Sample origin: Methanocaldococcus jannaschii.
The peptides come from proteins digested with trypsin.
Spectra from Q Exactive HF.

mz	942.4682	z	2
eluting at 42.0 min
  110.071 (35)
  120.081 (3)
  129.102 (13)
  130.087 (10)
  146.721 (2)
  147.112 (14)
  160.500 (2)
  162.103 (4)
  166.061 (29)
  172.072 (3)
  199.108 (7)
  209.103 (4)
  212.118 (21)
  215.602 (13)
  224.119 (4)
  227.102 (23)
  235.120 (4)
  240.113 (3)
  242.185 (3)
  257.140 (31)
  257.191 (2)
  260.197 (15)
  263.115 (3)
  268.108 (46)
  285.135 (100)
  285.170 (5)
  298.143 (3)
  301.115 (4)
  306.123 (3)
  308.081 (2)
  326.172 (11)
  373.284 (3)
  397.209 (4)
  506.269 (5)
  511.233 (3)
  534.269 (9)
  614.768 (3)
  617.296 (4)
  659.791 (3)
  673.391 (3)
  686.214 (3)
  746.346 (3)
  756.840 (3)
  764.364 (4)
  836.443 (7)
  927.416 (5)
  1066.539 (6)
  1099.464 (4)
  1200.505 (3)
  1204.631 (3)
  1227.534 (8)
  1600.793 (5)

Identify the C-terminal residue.
K = lysine.

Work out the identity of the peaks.
mz,ion
147.11,y1
260.20,y2
373.28,y3
673.39,y6
836.44,y7
1066.54,y9
285.14,b2
511.23,b4
129.10,y1-H2O
130.09,y1-NH3
242.19,y2-H2O
257.14,a2
172.07,int(GN)
199.11,int(PE-CO)
209.10,int(AH)
227.10,int(PE)
235.12,int(HP)
301.12,int(GNE)
326.17,int(PEV)
397.21,int(PEVA)
534.27,int(PEVAH)
110.07,imm. H
120.08,imm. F

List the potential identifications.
{"FHPEVAHTEYGNEILK": "firm"}

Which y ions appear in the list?
y1, y2, y3, y6, y7 and y9.

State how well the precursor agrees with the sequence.
Theoretical m/z = 942.4680, thus error = +0.3 ppm.

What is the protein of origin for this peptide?
GMP synthase [glutamine-hydrolyzing] subunit A (guaAA, Q58970), residues 162 to 177.